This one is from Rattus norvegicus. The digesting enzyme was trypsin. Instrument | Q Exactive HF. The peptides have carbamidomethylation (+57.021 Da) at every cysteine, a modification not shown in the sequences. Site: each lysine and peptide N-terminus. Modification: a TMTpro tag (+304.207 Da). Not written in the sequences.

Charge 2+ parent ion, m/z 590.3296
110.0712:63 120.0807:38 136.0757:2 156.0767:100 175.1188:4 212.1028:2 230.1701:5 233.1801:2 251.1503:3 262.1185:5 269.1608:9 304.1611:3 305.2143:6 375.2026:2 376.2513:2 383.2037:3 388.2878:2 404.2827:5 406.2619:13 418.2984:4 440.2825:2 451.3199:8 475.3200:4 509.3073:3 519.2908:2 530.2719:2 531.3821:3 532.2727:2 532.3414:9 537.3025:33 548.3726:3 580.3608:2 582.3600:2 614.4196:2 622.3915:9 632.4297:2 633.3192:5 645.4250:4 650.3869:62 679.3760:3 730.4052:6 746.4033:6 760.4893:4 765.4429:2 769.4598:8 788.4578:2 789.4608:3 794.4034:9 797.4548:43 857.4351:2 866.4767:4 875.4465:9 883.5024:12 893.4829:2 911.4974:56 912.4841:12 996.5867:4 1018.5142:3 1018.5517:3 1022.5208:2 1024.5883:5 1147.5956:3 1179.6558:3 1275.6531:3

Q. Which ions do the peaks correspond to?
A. 110.0712 (imm. H) | 120.0807 (imm. F) | 156.0767 (y1) | 251.1503 (y2-18) | 262.1185 (int(FN)) | 269.1608 (y2) | 305.2143 (whole tag) | 375.2026 (int(LFN)) | 383.2037 (y3) | 406.2619 (b1) | 509.3073 (a2) | 519.2908 (b2-18) | 530.2719 (y4) | 537.3025 (b2) | 622.3915 (a3) | 650.3869 (b3) | 769.4598 (a4) | 797.4548 (b4) | 883.5024 (a5) | 893.4829 (b5-18) | 911.4974 (b5) | 996.5867 (a6) | 1024.5883 (b6) | 1179.6558 (p)

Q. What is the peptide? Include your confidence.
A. TMLFNIH
Estimated probability: 0.99
Alternatives: nothing close